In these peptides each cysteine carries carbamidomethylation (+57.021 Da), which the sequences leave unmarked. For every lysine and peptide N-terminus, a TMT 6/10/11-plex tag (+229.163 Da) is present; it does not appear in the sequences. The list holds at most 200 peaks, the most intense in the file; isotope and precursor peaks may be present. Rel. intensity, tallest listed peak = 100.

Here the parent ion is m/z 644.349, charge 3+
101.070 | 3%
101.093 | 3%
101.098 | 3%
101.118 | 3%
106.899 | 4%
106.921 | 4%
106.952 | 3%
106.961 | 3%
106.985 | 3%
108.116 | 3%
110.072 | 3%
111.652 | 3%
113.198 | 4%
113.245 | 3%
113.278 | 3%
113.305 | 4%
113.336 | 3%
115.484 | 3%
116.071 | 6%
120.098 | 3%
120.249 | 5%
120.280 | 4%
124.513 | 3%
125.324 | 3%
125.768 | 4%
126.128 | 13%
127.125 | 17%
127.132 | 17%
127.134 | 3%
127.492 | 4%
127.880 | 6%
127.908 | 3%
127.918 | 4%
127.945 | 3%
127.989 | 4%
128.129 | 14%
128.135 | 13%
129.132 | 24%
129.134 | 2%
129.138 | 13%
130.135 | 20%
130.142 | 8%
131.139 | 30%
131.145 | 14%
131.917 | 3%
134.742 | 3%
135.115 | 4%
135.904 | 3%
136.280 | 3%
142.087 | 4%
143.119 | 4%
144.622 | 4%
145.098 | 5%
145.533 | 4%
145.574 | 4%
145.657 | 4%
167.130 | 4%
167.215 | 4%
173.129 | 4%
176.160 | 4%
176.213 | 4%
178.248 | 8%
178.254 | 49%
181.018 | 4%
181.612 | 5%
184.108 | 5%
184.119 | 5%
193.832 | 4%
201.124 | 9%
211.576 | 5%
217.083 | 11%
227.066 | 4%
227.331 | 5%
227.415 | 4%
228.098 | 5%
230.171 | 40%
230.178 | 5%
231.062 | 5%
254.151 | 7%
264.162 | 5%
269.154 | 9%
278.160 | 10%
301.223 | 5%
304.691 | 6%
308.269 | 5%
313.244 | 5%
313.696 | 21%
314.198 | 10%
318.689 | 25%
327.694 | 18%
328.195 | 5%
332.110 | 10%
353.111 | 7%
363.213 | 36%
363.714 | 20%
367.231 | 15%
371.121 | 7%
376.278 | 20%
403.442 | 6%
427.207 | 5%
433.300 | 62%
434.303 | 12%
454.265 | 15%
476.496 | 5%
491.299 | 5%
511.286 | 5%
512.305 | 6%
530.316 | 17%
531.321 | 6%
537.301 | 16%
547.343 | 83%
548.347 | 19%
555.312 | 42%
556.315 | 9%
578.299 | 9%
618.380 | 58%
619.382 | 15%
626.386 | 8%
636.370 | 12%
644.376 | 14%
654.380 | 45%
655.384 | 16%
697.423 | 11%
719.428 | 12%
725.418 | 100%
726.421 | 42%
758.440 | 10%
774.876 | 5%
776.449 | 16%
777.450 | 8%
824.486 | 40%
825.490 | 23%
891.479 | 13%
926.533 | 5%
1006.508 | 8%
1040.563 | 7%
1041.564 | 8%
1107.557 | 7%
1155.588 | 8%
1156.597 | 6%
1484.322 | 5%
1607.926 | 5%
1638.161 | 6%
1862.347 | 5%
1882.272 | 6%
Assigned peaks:
376.278 → y1 +K
433.300 → y2 +G
547.343 → y3 +N
618.380 → y4 +A
719.428 → y5 +T
776.449 → y6 +G
891.479 → y7 +D
1006.508 → y8 +D
1107.557 → y9 +T
367.231 → b1 +H
184.119 → b1(2+)
454.265 → b2 +S
555.312 → b3 +T
278.160 → b3(2+)
654.380 → b4 +V
327.694 → b4(2+)
725.418 → b5 +A
363.213 → b5(2+)
824.486 → b6 +V
1040.563 → b8 +TD
1155.588 → b9 +D
578.299 → b9(2+)
530.316 → y3-17
758.440 → y6-18
537.301 → b3-18
269.154 → b3-18(2+)
636.370 → b4-18
318.689 → b4-18(2+)
626.386 → a4
697.423 → a5
173.129 → int. TV-28
201.124 → int. TV
217.083 → int. TD
231.062 → int. DD
332.110 → int. TDD
110.072 → immonium H
230.171 → tag ion
126.128 → reporter ion
127.125 → reporter ion
127.132 → reporter ion
127.134 → reporter ion
128.129 → reporter ion
128.135 → reporter ion
129.132 → reporter ion
129.134 → reporter ion
129.138 → reporter ion
130.135 → reporter ion
130.142 → reporter ion
131.139 → reporter ion
131.145 → reporter ion
328.195 → b4(2+)+i
363.714 → b5(2+)+i
434.303 → y2+i
531.321 → y3-17+i
548.347 → y3+i
556.315 → b3+i
619.382 → y4+i
655.384 → b4+i
726.421 → b5+i
777.450 → y6+i
825.490 → b6+i
1041.564 → b8+i
1156.597 → b9+i
Peptide: HSTVAVTDDGTANGK (confidence 99%)
Modified residues: only the fixed ones
Formula: C75[13C]8H137N21[15N]2O29
Theoretical neutral mass: 1930.0162 Da
Share of listed intensity explained: 73%
Backbone bonds with an ion: 14 of 14
Organism: Desulfitobacterium hafniense
Neutral mass: 1930.025 Da

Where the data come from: Species: Desulfitobacterium hafniense DCB-2. Recorded for this sample: strain: DCB-2; material: cells; extract: OFF-Gel peptide fraction; fraction: 04. For digestion, trypsin was used. Fragmentation was carried out by HCD, with Orbitrap Fusion Lumos as the instrument.